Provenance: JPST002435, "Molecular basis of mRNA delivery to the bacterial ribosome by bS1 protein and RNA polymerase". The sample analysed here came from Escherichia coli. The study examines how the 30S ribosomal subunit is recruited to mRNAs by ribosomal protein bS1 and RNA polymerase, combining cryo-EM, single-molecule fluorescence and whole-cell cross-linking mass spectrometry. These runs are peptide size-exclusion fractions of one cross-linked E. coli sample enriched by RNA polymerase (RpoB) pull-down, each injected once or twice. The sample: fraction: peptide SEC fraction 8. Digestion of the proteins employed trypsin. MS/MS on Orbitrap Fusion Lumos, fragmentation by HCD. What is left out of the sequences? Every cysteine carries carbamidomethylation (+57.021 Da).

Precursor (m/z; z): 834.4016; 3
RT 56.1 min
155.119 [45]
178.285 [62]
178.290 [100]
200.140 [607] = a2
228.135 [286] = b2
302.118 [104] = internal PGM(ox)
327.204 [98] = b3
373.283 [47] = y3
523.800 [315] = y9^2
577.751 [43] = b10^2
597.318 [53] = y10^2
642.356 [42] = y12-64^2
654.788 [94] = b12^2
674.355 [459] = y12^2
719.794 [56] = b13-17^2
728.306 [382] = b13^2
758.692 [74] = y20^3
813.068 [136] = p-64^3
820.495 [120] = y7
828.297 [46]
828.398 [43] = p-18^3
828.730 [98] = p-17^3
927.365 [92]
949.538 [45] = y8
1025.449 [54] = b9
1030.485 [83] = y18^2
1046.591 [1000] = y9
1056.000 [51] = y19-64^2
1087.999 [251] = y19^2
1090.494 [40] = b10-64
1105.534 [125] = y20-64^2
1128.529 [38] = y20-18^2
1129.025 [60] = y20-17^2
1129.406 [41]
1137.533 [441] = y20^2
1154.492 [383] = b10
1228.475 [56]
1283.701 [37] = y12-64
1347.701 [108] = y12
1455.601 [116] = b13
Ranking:
* NIVDGNHQM(ox)EPGM(ox)PESFNVLLK [90%]
Molecular formula: C107H169N29O36S2
Calculated monoisotopic mass: 2500.1726 Da
Precursor error: +4.1 ppm
Backbone bonds with an ion: 10 of 21
Source protein: DNA-directed RNA polymerase subunit beta (rpoB, P0A8V4)
Protein positions: 1307-1328
Species: Escherichia coli
Measured neutral mass: 2500.183 Da
Order taken from the database: N1-I2, G5-M9, P11-G12, S16-V19, L20-K22